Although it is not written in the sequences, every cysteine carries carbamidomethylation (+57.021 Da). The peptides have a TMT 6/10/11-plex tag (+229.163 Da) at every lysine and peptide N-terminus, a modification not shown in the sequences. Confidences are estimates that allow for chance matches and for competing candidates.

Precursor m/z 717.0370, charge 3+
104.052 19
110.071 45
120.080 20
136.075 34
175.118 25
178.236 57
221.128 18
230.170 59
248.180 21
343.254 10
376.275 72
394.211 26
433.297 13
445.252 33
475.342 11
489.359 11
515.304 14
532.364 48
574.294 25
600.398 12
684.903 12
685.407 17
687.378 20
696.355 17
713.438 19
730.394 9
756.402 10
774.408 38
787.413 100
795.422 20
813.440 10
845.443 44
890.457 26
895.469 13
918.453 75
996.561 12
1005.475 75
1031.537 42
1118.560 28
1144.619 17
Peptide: GVESQGMLLCASLEGVNR
Estimated probability: 99%
Other contenders: none
PTMs: only the fixed ones | Mass error: +1.0 ppm | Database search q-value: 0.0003 | Residues whose order the peaks leave open: G1-E3, S4-Q5, G15-N17
Assigned peaks: 104.052 is M immonium; 175.118 is y1+; 230.170 is whole tag; 445.252 is y4+; 515.304 is b3+; 574.294 is y5+; 687.378 is y6+; 730.394 is b5+; 756.402 is y7-H2O+; 774.408 is y7+; 787.413 is b6+; 845.443 is y8+; 890.457 is a7+; 918.453 is b7+; 1005.475 is y9+; 1031.537 is b8+; 1118.560 is y10+; 1144.619 is b9+

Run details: Taxonomy: Felis catus. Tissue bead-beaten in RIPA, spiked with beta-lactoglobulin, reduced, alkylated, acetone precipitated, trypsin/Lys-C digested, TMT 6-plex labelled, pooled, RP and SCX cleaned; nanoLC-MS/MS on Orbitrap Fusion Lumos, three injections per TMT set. The digesting enzyme was trypsin. Acquired on Orbitrap Fusion Lumos.